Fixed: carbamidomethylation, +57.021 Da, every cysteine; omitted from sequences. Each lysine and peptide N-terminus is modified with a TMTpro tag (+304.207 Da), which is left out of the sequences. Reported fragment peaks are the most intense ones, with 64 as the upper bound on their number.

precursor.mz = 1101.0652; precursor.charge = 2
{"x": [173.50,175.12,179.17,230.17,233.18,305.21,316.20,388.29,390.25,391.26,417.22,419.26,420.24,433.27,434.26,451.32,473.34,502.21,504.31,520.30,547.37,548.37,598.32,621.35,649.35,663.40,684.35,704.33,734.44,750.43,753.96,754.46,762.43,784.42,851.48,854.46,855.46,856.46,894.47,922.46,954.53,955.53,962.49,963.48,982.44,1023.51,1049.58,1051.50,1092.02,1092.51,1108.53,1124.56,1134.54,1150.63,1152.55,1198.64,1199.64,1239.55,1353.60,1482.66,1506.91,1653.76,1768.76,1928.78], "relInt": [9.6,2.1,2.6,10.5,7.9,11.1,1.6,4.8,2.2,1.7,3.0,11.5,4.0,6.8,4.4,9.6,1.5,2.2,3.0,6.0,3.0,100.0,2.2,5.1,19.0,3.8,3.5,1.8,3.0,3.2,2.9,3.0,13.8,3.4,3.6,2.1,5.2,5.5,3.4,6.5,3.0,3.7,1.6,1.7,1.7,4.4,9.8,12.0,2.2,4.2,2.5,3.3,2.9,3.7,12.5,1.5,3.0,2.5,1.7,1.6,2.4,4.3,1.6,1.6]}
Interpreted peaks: 451.32 y1; 548.37 y2; 663.40 y3; 750.43 y4; 851.48 y5; 1049.58 y7; 1150.63 y8; 419.26 b1; 520.30 b2; 649.35 b3; 762.43 b4; 922.46 b5; 1051.50 b6; 1152.55 b7; 1653.76 b12; 1134.54 b7-H2O; 391.26 a1; 621.35 a3; 734.44 a4; 894.47 a5; 1023.51 a6; 1124.56 a7; 502.21 int PTTSD; 305.21 cleaved tag
Best match: NTELCETPTTSDPK
Estimated confidence: very strong, 99%
Could also be: none in contention
PTMs: only the fixed ones; Formula: C80[13C]14H155N19[15N]4O34S; Theoretical neutral mass: 2200.1179 Da; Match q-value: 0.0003; Protein match: UBX domain-containing protein 4 (Ubxn4, Q5HZY0); Residues: 150-163; Precursor neutral mass: 2200.116 Da

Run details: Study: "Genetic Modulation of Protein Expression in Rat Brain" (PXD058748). Origin (species): Rattus norvegicus. Experimental condition: material: whole brain. The digest was prepared with trypsin. Fragmentation by HCD; spectra measured on Orbitrap Fusion.